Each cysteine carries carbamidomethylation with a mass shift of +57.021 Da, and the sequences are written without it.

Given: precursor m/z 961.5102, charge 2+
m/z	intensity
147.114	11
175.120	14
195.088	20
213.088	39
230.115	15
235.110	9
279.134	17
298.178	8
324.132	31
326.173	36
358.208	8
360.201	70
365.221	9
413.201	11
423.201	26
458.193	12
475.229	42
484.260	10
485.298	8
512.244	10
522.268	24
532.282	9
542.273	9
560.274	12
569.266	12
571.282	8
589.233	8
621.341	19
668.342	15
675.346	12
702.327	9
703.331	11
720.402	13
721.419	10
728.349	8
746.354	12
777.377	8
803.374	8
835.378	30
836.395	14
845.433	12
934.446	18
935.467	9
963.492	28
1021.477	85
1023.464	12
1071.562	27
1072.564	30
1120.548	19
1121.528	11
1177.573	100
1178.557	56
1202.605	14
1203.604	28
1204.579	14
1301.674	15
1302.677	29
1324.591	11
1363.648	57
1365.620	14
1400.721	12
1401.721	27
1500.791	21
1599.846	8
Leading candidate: GHEVVVVMPEVSWQLGR
Confidence in the match: 98%
Modifications: none | Chemical formula: C86H136N24O24S | Calculated mass: 1920.9880 Da | Bonds covered: 8 of 16 | Measured neutral mass: 1921.006 Da | Order not shown by the fragments: G1-H2, P9-G16
Marked peaks: 175.120 y1 | 195.088 b2 | 324.132 b3 | 423.201 b4 | 522.268 b5 | 621.341 b6 | 720.402 b7 | 1071.562 y9 | 1072.564 y9 isotope | 1202.605 y10 | 1301.674 y11
Probable second peptide in the scan: FSPDLWGVSVCTVDGQR, charge 2, m/z 961.96; its peaks: 235.110 b2 | 360.201 y3 | 475.229 y4 | 560.274 b5 | 675.346 y6 | 746.354 b6 | 803.374 b7 | 835.378 y7 | 934.446 y8 | 1021.477 y9 | 1120.548 y10 | 1177.573 y11 | 1363.648 y12

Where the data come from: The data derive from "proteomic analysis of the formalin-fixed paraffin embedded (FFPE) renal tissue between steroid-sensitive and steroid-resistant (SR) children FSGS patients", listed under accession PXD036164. Taxon: Homo sapiens. The digesting enzyme was trypsin. Run on Q Exactive HF, fragmented with HCD.